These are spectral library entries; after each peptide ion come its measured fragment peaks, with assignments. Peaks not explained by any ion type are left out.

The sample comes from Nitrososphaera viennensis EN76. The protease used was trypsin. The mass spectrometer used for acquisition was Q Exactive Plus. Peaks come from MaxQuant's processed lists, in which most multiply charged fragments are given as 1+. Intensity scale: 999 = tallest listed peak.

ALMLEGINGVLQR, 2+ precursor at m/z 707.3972
(104.0533 459) [imm M]
(157.1335 336) [a2]
(175.1190 431) [y1]
(185.1284 629) [b2]
(217.1362 383) [internal-LM-CO]
(243.1325 44) [internal-LE]
(245.1313 192) [internal-LM]
(303.1771 59) [y2]
(316.1691 544) [b3]
(374.1754 33) [internal-MLE]
(416.2630 180) [y3]
(429.2542 34) [b4]
(572.3524 176) [y5]
(686.3940 543) [y6]
(799.4751 117) [y7]
(856.4985 999) [y8]
(968.5063 38) [y9-NH3]
(985.5436 906) [y9]
(1098.6252 404) [y10]
(1229.6729 170) [y11]
ID confidence: high

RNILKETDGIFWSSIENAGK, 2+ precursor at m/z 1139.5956
(204.1336 28) [y2]
(275.1704 29) [y3]
(389.2142 75) [y4]
(497.3166 21) [b4]
(518.2551 79) [y5]
(625.4135 19) [b5]
(631.3402 14) [y6]
(718.3651 13) [y7]
(805.4029 71) [y8]
(970.5281 206) [b8]
(991.4913 33) [y9]
(1287.6880 16) [b11]
(1308.6573 81) [y12]
(1473.7848 44) [b12]
(1889.9655 28) [b16]
(2278.1833 999) [parent]
ID confidence: high

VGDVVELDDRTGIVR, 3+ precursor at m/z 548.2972
(129.1020 133) [a2]
(157.0973 185) [b2]
(158.0929 17) [y1-NH3]
(171.1494 19) [internal-VV-CO]
(175.1192 201) [y1]
(185.1643 20) [internal-IV-CO]
(187.1080 102) [internal-DV-CO]
(199.1445 12) [internal-VV]
(213.1599 26) [internal-IV]
(215.1034 35) [internal-DV]
(244.1295 24) [a3]
(272.1238 544) [b3]
(343.1968 207) [a4]
(351.2251 101) [y6++]
(371.1935 109) [b4]
(466.2542 10) [y8++]
(816.4685 243) [y7]
(914.4705 12) [y8-NH3]
(1044.5793 110) [y9]
(1155.6194 34) [y10-H2O]
(1156.6014 17) [y10-NH3]
(1173.6212 348) [y10]
(1272.6912 695) [y11]
(1371.7574 367) [y12]
(1486.7864 335) [y13]
(1543.8083 999) [y14]
ID confidence: high